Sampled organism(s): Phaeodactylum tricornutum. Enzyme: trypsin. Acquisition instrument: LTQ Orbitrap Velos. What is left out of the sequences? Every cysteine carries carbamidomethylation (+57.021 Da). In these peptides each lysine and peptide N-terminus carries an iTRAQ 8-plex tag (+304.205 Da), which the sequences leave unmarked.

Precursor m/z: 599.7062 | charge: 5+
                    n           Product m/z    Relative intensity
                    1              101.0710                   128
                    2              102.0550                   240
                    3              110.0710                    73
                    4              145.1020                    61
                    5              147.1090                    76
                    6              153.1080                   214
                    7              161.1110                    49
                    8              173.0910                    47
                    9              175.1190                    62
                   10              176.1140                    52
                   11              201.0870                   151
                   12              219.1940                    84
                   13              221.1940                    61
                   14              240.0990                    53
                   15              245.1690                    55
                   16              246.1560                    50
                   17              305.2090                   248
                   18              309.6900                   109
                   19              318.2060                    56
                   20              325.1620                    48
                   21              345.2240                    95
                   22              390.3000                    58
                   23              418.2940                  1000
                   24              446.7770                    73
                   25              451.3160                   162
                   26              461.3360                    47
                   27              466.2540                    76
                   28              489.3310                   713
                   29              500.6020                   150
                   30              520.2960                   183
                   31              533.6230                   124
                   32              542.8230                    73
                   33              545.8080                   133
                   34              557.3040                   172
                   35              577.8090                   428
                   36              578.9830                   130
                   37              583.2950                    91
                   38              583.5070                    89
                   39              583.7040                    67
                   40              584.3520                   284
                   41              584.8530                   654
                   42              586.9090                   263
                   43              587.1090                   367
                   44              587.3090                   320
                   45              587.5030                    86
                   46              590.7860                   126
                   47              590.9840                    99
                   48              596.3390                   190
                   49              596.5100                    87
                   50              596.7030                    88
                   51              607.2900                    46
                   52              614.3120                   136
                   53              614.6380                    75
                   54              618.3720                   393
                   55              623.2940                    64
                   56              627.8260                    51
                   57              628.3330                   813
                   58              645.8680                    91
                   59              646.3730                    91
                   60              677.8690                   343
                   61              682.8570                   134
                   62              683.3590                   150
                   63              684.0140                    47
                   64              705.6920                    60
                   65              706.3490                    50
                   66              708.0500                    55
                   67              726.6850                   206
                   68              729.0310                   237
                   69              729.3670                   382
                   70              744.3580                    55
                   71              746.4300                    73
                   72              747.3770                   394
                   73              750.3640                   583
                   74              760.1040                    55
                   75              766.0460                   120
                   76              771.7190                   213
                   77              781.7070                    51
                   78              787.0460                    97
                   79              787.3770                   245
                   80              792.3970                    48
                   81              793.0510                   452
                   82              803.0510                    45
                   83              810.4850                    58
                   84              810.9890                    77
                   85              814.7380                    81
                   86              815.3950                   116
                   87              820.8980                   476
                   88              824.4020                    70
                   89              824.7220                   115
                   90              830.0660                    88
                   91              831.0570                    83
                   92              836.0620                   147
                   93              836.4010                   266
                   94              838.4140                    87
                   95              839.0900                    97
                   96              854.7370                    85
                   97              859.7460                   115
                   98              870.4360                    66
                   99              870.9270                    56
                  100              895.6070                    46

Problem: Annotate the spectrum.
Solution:
- immonium Q, 101.0710
- immonium E, 102.0550
- internal AE-CO, 173.0910
- y1, 175.1190
- internal AE, 201.0870
- y2, 246.1560
- intact tag, 305.2090
- y3, 345.2240
- a1, 390.3000
- b1, 418.2940
- y5++, 446.7770
- a2, 461.3360
- b2, 489.3310
- y6++, 520.2960
- y7-CH4SO++, 545.8080
- y7++, 577.8090
- precursor-CH4SO^5, 586.9090
- precursor-CH4SO^5 isotope, 587.1090
- precursor-CH4SO^5 2nd isotope, 587.3090
- b3, 618.3720
- y8++, 628.3330
- y9-CH4SO++, 645.8680
- y9-CH4SO++ isotope, 646.3730
- y9++, 677.8690
- b9++, 682.8570
- b9++ isotope, 683.3590
- y15+++, 726.6850
- b4, 746.4300
- b10++, 747.3770
- y16+++, 750.3640
- y17+++, 793.0510
- b11++, 820.8980
- y18+++, 836.0620
- y18+++ isotope, 836.4010
- y19+++, 859.7460
- b12++, 870.4360

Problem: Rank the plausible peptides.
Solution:
* LAEQAERFDEM[+15.9949]VTDM[+15.9949]KDVAR | near certain

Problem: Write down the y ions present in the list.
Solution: y1, y2, y3, y5, y6, y7, y8, y9, y15, y16, y17, y18 and y19.

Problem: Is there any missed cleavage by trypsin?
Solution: Missed after R7 and K16; count 2.